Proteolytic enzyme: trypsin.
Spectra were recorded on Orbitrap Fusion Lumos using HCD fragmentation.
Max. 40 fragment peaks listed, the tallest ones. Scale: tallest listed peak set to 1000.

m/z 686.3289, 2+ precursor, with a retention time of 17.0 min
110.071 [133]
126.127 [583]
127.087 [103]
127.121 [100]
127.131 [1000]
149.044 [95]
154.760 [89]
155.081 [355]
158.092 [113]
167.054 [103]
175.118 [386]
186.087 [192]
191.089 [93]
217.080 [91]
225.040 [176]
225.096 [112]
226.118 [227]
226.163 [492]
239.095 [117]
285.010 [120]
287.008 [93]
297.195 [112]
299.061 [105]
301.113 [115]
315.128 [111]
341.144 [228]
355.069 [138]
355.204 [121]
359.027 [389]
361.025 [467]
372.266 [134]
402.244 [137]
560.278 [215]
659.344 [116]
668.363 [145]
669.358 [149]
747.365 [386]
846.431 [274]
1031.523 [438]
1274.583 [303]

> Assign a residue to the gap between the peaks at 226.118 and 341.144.
The match is aspartate (D): gap 115.026, residue mass 115.027.

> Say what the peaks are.
y1 at 175.12 | y3 at 402.24 | y6 at 747.37 | y7 at 846.43 | y9 at 1031.52 | y12 at 1274.58 | b2 at 155.08 | b3 at 226.12 | b4 at 341.14 | y1-NH3 at 158.09 | a2 at 127.09 | internal DGQ at 301.11

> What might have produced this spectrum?
PGADGQVSEEQVR
How sure: almost certain, 99%
Not ruled out: none in contention

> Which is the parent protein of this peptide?
Probable cytosol aminopeptidase (pepA, A0AA45LB24), residues 86 to 98.

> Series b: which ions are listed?
b2, b3 and b4.

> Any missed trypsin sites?
None.

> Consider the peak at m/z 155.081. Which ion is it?
m/z 155.081, ion b2, the first 2 residues (PG), charge 1+.